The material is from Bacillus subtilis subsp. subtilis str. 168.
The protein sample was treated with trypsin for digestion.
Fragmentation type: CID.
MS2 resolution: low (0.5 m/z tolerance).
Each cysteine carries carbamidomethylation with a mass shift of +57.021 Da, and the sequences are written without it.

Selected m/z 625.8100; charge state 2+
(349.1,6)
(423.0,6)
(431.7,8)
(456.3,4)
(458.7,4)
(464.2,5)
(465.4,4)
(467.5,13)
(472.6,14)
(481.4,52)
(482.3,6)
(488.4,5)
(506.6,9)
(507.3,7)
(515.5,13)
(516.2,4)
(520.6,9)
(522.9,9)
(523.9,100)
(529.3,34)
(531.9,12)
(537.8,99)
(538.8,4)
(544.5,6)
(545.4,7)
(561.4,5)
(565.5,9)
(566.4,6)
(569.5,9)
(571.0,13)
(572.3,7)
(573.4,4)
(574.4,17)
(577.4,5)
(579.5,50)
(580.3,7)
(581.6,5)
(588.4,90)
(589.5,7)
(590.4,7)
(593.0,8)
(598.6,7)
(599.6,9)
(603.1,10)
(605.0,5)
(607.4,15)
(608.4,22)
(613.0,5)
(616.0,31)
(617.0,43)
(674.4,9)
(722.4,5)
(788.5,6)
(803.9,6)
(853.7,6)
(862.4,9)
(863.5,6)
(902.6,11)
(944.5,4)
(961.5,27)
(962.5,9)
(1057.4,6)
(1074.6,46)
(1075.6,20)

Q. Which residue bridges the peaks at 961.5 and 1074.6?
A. The interval measures 113.1 and matches leucine or isoleucine (L/I), residue mass 113.1.

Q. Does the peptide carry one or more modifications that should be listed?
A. No, none.

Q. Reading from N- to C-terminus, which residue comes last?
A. That is glycine (G).

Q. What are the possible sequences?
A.
  YGQNNERVITG (0.99)

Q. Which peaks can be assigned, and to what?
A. y5+ = 545.4, y6+ = 674.4, y7+ = 788.5, y8+ = 902.6, y10++ = 544.5, b3+ = 349.1, b5+ = 577.4, b7+ = 862.4, b7++ = 431.7, b8+ = 961.5, b8++ = 481.4, b9+ = 1074.6, b9++ = 537.8, b10++ = 588.4, b8-NH3+ = 944.5, b9-NH3+ = 1057.4, precursor-H2O++ = 617.0, b7+ iso1 = 863.5, b8+ iso1 = 962.5, b9+ iso1 = 1075.6

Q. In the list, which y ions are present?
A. y5, y6, y7, y8 and y10.